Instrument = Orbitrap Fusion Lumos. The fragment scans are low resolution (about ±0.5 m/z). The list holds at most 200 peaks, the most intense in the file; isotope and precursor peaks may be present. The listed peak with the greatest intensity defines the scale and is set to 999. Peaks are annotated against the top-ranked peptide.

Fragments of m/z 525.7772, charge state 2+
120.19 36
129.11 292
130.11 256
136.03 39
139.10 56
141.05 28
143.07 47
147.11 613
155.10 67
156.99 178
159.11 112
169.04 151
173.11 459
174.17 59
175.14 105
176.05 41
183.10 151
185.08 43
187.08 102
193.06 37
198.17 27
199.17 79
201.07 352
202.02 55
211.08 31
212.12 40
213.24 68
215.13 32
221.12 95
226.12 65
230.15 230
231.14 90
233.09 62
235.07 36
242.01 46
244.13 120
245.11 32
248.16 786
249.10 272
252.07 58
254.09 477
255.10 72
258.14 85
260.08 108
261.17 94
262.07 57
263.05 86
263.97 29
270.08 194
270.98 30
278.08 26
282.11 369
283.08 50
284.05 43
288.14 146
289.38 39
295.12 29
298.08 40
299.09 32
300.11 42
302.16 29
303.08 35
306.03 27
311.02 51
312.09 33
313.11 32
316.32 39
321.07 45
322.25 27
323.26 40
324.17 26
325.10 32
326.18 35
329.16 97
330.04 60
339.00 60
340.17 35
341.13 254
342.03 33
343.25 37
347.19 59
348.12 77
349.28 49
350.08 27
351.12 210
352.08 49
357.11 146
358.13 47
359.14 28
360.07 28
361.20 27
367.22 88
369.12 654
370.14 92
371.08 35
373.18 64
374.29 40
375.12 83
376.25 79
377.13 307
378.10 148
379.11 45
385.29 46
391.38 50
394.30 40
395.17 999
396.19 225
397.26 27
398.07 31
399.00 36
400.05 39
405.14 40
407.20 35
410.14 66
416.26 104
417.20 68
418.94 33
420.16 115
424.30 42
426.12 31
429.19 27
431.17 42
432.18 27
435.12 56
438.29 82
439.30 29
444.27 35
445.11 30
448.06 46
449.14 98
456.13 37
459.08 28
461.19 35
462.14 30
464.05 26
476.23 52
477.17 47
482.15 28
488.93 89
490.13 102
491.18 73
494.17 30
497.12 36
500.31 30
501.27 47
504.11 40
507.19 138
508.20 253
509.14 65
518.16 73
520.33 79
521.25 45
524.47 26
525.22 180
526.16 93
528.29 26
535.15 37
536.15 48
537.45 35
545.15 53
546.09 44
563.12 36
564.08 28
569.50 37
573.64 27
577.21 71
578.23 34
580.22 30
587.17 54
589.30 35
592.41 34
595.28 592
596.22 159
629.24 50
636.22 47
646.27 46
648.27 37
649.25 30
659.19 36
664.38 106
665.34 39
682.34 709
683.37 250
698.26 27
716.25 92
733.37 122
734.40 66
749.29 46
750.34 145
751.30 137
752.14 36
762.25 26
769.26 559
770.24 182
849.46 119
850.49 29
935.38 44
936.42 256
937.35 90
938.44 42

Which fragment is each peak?
m/z 395.17: y3+
m/z 248.16: y2+
m/z 682.34: y6+
m/z 369.12: b4+
m/z 147.11: y1+
m/z 595.28: y5+
m/z 769.26: y7+
m/z 254.09: a3+
m/z 282.11: b3+
m/z 377.13: y3-H2O+
m/z 129.11: y1-H2O+
m/z 341.13: a4+
m/z 508.20: y4+
m/z 683.37: y6+ 13C
m/z 230.15: y2-H2O+
m/z 396.19: y3+ 13C
m/z 351.12: b4-H2O+
m/z 770.24: y7+ 13C
m/z 596.22: y5+ 13C
m/z 169.04: b2+
m/z 370.14: b4+ 13C
m/z 509.14: y4+ 13C
m/z 456.13: b5+
m/z 141.05: a2+

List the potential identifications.
(-17.03)-QGLSSSIFTK
ID confidence: very high, 99%
Alternative assignments: n/a

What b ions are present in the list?
b2, b3, b4 and b5.

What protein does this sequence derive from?
Alpha-aminoadipic semialdehyde dehydrogenase (Aldh7a1, Q64057), residues 453 to 462.

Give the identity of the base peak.
m/z 395.17: y3+, the last 3 residues (FTK), charge 1+.

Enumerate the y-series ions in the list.
y1, y2, y3, y4, y5, y6 and y7.